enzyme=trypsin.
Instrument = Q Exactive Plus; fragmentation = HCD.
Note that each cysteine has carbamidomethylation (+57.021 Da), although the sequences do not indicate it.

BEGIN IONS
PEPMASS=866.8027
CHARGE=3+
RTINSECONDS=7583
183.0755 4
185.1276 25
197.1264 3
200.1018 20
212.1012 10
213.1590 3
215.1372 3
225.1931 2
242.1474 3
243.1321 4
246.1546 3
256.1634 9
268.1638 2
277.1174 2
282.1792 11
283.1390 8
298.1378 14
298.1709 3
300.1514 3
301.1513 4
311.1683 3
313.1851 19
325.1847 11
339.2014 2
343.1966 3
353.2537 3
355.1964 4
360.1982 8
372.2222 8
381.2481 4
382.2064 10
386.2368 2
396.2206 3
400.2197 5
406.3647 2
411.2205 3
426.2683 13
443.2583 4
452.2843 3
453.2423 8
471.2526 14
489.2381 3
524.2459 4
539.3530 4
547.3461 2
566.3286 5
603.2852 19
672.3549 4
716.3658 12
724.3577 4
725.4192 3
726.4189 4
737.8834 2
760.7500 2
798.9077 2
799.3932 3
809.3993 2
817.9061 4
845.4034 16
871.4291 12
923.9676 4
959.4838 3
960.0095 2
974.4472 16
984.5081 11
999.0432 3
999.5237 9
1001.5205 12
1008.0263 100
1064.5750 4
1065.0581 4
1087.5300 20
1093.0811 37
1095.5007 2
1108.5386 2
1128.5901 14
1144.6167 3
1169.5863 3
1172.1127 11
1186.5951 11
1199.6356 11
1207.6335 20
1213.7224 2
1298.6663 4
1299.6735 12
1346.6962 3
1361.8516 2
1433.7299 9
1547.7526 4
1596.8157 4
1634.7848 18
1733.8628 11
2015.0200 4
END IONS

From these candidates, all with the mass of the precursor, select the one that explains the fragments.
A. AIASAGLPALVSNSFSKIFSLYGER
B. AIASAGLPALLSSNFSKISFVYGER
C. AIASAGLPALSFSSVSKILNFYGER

Selected: A, AIASAGLPALVSNSFSKIFSLYGER. b and y ions matched: 21 for A, 13 for B and 13 for C.

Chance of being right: 0.99
Ions assigned:
ion	m/z
b2+	185.13
internal LV	213.16
internal AGL	242.15
b3+	256.16
internal GLP	268.16
internal LPA	282.18
internal VSN-H2O	283.14
internal VSN	301.15
b4-H2O+	325.18
internal AGLP	339.20
b4+	343.20
internal PALV	381.25
b5-H2O+	396.22
a6+	443.26
b6-H2O+	453.24
b6+	471.25
y4+	524.25
b7-H2O+	566.33
y6+	724.36
y14-NH3++	809.40
y14++	817.91
y7+	871.43
y8+	984.51
y18-NH3++	999.52
y18++	1008.03
y19++	1064.58
y20++	1093.08
y21++	1128.59
y22++	1172.11
y10+	1199.64
y23++	1207.63
y11+	1346.70
y12+	1433.73
y14+	1634.78
y15+	1733.86
y18+	2015.02